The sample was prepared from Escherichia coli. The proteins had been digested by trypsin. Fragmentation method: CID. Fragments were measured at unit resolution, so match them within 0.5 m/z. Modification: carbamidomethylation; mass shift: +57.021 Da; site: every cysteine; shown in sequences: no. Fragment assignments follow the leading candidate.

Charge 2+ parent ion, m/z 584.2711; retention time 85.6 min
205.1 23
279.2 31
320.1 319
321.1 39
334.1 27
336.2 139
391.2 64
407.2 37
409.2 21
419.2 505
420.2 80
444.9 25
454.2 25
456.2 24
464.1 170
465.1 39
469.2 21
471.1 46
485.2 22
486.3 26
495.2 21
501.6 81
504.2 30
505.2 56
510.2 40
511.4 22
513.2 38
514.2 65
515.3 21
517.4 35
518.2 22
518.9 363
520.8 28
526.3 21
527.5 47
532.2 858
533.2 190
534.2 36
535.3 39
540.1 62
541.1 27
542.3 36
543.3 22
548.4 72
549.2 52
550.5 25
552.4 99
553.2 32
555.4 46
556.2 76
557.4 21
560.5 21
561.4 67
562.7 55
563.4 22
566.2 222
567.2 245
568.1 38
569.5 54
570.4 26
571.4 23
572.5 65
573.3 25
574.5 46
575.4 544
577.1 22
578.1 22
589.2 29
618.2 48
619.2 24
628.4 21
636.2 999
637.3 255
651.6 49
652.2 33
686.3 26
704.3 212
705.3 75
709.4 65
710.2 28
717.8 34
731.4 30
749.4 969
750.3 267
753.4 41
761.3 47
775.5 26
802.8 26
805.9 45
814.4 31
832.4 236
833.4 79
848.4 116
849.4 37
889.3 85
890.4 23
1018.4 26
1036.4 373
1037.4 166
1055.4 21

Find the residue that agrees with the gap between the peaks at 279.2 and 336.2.
Between the peaks lies a gap of 57.0, matching glycine (G), for which the residue mass is 57.0.

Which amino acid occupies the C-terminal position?
Leucine or isoleucine (L/I).

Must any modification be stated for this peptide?
Yes. Reportable: oxidation on M11.

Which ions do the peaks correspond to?
279.2 → y2
336.2 → y3
407.2 → y4
464.1 → y5
636.2 → y7
749.4 → y8
848.4 → y9
320.1 → b3
419.2 → b4
532.2 → b5
589.2 → b6
704.3 → b7
761.3 → b8
832.4 → b9
889.3 → b10
1036.4 → b11
618.2 → y7-H2O
731.4 → y8-H2O
514.2 → b5-H2O
686.3 → b7-H2O
814.4 → b9-H2O
1018.4 → b11-H2O
391.2 → a4
575.4 → p-H2O²⁺
420.2 → b4 iso1
465.1 → y5 iso1
515.3 → b5-H2O iso1
533.2 → b5 iso1
619.2 → y7-H2O iso1
637.3 → y7 iso1
705.3 → b7 iso1
750.3 → y8 iso1
833.4 → b9 iso1
849.4 → y9 iso1
890.4 → b10 iso1
1037.4 → b11 iso1

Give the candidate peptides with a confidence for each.
DGFVLGDGAGM[+15.9949]L, very high, 99%

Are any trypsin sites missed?
No site was missed.